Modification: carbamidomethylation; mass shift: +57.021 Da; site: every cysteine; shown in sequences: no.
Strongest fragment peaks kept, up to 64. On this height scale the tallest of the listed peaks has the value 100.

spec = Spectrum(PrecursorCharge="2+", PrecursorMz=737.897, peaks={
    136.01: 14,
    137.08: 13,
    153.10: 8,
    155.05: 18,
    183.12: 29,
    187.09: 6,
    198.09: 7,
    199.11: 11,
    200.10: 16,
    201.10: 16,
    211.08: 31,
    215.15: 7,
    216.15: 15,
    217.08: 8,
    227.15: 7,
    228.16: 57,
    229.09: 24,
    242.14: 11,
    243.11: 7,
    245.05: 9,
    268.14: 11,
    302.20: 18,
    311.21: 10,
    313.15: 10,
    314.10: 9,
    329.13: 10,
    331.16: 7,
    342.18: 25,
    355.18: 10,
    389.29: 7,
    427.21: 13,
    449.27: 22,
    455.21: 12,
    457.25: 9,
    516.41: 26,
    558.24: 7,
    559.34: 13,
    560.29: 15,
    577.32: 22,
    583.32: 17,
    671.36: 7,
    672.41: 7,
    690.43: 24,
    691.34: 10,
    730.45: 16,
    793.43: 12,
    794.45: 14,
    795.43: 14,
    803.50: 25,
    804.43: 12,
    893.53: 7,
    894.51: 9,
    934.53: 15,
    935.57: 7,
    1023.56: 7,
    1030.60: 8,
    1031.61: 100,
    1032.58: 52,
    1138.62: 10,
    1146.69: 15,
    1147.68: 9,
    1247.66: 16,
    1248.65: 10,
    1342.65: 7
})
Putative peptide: LNTDPMLLQFFK[Label:13C(6)15N(2)] [99%]
Formula: C63[13C]6H107N13[15N]2O18S
Calculated mass: 1473.7781 Da
Intensity explained: 57%
Cleavages seen: 10 of 11
Order taken from the database: L1-N2
Assignments:
  155.05 y1
  200.10 a2
  211.08 b2-NH3
  228.16 b2
  302.20 y2
  311.21 b3-H2O
  329.13 b3
  427.21 b4-NH3
  449.27 y3
  516.41 y8 2+
  559.34 y4-H2O
  560.29 y4-NH3
  577.32 y4
  690.43 y5
  691.34 y5 iso1
  803.50 y6
  804.43 y6 iso1
  934.53 y7
  935.57 y7 iso1
  1031.61 y8
  1032.58 y8 iso1
  1146.69 y9
  1147.68 y9 iso1
  1247.66 y10
  1248.65 y10 iso1

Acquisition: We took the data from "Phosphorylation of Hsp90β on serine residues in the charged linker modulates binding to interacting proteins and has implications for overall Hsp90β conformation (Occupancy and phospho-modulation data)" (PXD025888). Species of origin: Homo sapiens. Measurements were performed with Orbitrap Fusion as the instrument. Fragments were measured at unit resolution, so match them within 0.5 m/z.